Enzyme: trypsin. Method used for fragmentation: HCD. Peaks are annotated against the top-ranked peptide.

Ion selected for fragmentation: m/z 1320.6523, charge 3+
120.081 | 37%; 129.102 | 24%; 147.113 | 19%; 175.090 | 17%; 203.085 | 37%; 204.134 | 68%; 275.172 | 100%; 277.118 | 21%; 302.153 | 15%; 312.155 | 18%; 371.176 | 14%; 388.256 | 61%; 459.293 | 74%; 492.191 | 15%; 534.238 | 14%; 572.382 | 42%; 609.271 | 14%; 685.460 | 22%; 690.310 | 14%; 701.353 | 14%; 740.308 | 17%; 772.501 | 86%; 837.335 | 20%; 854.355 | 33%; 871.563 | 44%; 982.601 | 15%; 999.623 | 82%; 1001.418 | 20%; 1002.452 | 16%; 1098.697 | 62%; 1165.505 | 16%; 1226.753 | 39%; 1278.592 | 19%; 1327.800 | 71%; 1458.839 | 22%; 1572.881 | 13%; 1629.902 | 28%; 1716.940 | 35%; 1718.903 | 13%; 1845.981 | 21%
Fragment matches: 147.113: y1, 204.134: y2, 275.172: y3, 388.256: y4, 459.293: y5, 572.382: y6, 685.460: y7, 772.501: y8, 871.563: y9, 999.623: y10, 1098.697: y11, 1226.753: y12, 1327.800: y13, 1458.839: y14, 1572.881: y15, 1629.902: y16, 1716.940: y17, 1845.981: y18, 203.085: b2, 302.153: b3, 609.271: b6, 740.308: b7, 854.355: b8, 1165.505: b11, 1278.592: b12, 129.102: y1-H2O, 982.601: y10-NH3, 371.176: b4-H2O, 534.238: b5-H2O, 837.335: b8-NH3, 175.090: a2, 277.118: internal-FE, 312.155: internal-PVD, 701.353: internal-PVDLFE, 120.081: immonium F
Top hit: AMVSYGMNPVDLFEANDLFESGNMTQVQVSLLALAGK 99%
Chemical formula: C174H275N43O56S3
Error: +4.9 ppm
Stretches of unproven order: A1-M2, S4-G6, P9-D11, F13-F19